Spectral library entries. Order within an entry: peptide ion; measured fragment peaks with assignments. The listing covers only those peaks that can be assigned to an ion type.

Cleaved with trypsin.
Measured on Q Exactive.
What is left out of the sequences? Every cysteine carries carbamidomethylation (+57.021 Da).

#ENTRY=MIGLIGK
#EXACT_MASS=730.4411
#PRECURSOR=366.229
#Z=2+
n | Ion m/z | rel_int | ion
:--- | :--- | :--- | :---
1 | 217.137 | 100 | a2
2 | 204.135 | 84 | y2
3 | 104.051 | 62 | imm. M
4 | 317.219 | 43 | y3
5 | 487.324 | 39 | y5
6 | 129.103 | 36 | y1-H2O
7 | 147.113 | 26 | y1
8 | 186.124 | 19 | y2-H2O
9 | 284.198 | 18 | int. IGL
10 | 130.086 | 18 | y1-NH3
11 | 600.405 | 15 | y6
12 | 143.118 | 15 | int. IG-CO
13 | 171.113 | 14 | int. IG
14 | 430.303 | 3 | y4
Certainty: very strong, 99%

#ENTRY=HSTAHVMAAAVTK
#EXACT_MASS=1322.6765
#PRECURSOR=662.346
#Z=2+
n | Ion m/z | rel_int | ion
:--- | :--- | :--- | :---
1 | 906.421 | 100 | b9
2 | 835.390 | 72 | b8
3 | 977.464 | 72 | b10
4 | 110.072 | 56 | imm. H
5 | 248.161 | 42 | y2
6 | 225.099 | 31 | b2
7 | 764.356 | 27 | b7
8 | 129.102 | 24 | y1-H2O
9 | 691.382 | 20 | y7
10 | 147.113 | 20 | y1
11 | 633.312 | 18 | b6
12 | 317.159 | 18 | b6^2
13 | 888.417 | 15 | b9-H2O
14 | 397.184 | 15 | b4
15 | 534.242 | 14 | b5
16 | 790.450 | 14 | y8
17 | 927.517 | 12 | y9
18 | 230.151 | 12 | y2-H2O
19 | 130.087 | 11 | y1-NH3
20 | 1186.630 | 11 | y12
21 | 207.088 | 10 | b2-H2O
22 | 653.341 | 9 | prec-H2O^2
23 | 1076.531 | 9 | b11
24 | 605.316 | 8 | a6
25 | 345.160 | 8 | int. MAAA
26 | 1099.593 | 7 | y11
27 | 409.192 | 7 | b8-H2O^2
28 | 480.229 | 7 | b10-H2O^2
29 | 506.249 | 7 | a5
30 | 998.541 | 7 | y10
31 | 347.230 | 6 | y3
32 | 489.305 | 6 | y5
33 | 197.104 | 6 | a2
34 | 560.341 | 5 | y6
35 | 615.303 | 5 | b6-H2O
36 | 409.220 | 4 | int. TAHV
37 | 379.172 | 3 | b4-H2O
38 | 313.187 | 3 | int. AAAV
39 | 746.340 | 3 | b7-H2O
40 | 418.268 | 3 | y4
41 | 237.136 | 3 | int. HV
42 | 308.135 | 2 | b3-H2O
43 | 274.123 | 2 | int. MAA
44 | 209.104 | 2 | int. AH
45 | 464.257 | 2 | y9^2
Certainty: very strong, 99%

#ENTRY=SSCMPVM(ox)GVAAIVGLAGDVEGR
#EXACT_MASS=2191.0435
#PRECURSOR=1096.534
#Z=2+
n | Ion m/z | rel_int | ion
:--- | :--- | :--- | :---
1 | 1227.673 | 100 | y13
2 | 1383.765 | 66 | y15
3 | 972.513 | 66 | y10
4 | 1662.921 | 60 | y18-CH4SO
5 | 873.445 | 54 | y9
6 | 1156.635 | 46 | y12
7 | 1085.597 | 34 | y11
8 | 703.339 | 26 | y7
9 | 460.252 | 21 | y4
10 | 1726.916 | 19 | y18
11 | 1466.804 | 16 | y16-CH4SO
12 | 632.301 | 14 | y6
13 | 335.102 | 14 | b3
14 | 317.092 | 13 | b3-H2O
15 | 344.165 | 12 | int. PVM(ox)
16 | 1530.788 | 12 | y16
17 | 816.421 | 11 | y8
18 | 500.256 | 9 | int. PVM(ox)GV
19 | 232.141 | 8 | y2
20 | 244.093 | 8 | int. AGD
21 | 571.293 | 7 | int. PVM(ox)GVA
22 | 401.187 | 5 | int. PVM(ox)G
23 | 304.134 | 5 | int. VM(ox)G
24 | 169.134 | 4 | int. PV-CO
25 | 1565.858 | 3 | y17-CH4SO
26 | 575.282 | 3 | y5
27 | 175.120 | 2 | y1
28 | 361.185 | 2 | y3
29 | 197.129 | 2 | int. PV
30 | 466.144 | 2 | b4
31 | 901.392 | 2 | b9-CH4SO
32 | 543.296 | 2 | y11^2
33 | 863.957 | 2 | y18^2
34 | 375.171 | 1 | int. M(ox)GVA
35 | 228.134 | 1 | int. GVA
36 | 448.133 | 1 | b4-H2O
Certainty: very strong, 99%

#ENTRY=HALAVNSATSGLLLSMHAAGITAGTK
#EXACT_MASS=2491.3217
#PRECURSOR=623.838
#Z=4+
n | Ion m/z | rel_int | ion
:--- | :--- | :--- | :---
1 | 1144.580 | 100 | y12
2 | 926.507 | 90 | y10
3 | 675.359 | 88 | b7-H2O
4 | 492.294 | 67 | b5
5 | 1257.664 | 67 | y13
6 | 789.448 | 67 | y9
7 | 393.225 | 55 | b4
8 | 718.411 | 53 | y8
9 | 1370.745 | 51 | y14
10 | 606.337 | 43 | b6
11 | 1540.857 | 36 | y16
12 | 1057.549 | 35 | y11
13 | 693.368 | 32 | b7
14 | 1728.927 | 31 | y18
15 | 209.104 | 28 | b2
16 | 647.374 | 23 | y7
17 | 477.268 | 22 | y5
18 | 814.446 | 22 | y17^2
19 | 764.409 | 21 | b8
20 | 746.397 | 21 | b8-H2O
21 | 609.342 | 17 | b13-H2O^2
22 | 184.072 | 17 | int. NS-H2O
23 | 258.145 | 15 | int. SGL
24 | 322.188 | 14 | b3
25 | 464.300 | 13 | a5
26 | 991.502 | 11 | b11-H2O
27 | 1009.507 | 10 | b11
28 | 304.177 | 9 | b3-H2O
29 | 228.098 | 8 | int. TSG-H2O
30 | 284.198 | 8 | int. LAV
31 | 771.434 | 7 | y9-H2O
32 | 202.083 | 7 | int. NS
33 | 181.109 | 7 | a2
34 | 189.087 | 7 | int. TS
35 | 201.124 | 6 | int. LS
36 | 246.109 | 6 | int. TSG
37 | 214.119 | 5 | int. VN
38 | 376.219 | 5 | y4
Certainty: very strong, 99%